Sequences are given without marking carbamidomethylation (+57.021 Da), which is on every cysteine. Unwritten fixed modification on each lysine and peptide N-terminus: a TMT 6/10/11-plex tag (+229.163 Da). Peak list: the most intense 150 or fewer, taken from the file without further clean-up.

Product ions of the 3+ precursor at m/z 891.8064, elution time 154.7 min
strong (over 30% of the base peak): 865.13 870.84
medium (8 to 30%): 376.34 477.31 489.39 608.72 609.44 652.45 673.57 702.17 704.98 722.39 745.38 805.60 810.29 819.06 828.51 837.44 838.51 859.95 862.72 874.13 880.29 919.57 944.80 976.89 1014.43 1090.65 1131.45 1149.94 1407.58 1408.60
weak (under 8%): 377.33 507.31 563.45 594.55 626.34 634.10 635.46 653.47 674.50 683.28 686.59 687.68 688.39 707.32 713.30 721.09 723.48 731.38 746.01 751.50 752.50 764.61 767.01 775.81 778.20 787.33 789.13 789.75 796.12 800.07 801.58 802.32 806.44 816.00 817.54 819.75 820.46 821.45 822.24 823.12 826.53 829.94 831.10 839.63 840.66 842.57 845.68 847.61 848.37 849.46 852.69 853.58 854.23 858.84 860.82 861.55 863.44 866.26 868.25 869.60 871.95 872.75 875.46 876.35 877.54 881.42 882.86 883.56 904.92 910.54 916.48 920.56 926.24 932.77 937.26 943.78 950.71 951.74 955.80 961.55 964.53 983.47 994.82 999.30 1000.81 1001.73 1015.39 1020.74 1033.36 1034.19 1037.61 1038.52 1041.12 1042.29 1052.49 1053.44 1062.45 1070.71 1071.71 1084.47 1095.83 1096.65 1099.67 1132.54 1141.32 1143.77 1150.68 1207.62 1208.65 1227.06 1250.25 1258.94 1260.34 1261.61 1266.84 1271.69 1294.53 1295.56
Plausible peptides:
#1 KLELNCWSM[+15.9949]SLDNTMK, probability 99%
Molecular formula: C107[13C]12H196N25[15N]3O34S3 | Theoretical neutral mass: 2672.3945 Da | Precursor mass error: +1.1 ppm | Matched intensity: 14% | Cleavages seen: 8 of 15 | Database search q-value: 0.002 | From protein: Midasin (MDN1, Q9NU22) | Position in protein: 3813-3828
Peaks accounted for:
y1: 376.34
b10++: 862.72
b12++: 976.89
y5: 837.44
b9++: 819.06
b7++: 702.17
b15++: 1149.94
y4: 722.39
b8++: 745.38
y2-H2O: 489.39
y7: 1037.61
y2: 507.31
y9: 1271.69
y1 isotope: 377.33

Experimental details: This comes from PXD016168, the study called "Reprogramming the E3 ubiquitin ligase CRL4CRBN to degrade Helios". Species of origin: Homo sapiens. Sample conditions: run type: fraction series; strain: Jurkat; material: cells; health: T-cell acute lymphoblastic leukemia cell line; time: 4 hours; tmt channels: vehicle (DMSO) x3, ALV1 1 µM, ALV2 1 µM; fraction: 24. Peptides were produced with trypsin as the protease. Measured on Orbitrap Fusion Lumos (CID). Expect fragment mass errors of up to 0.5 m/z.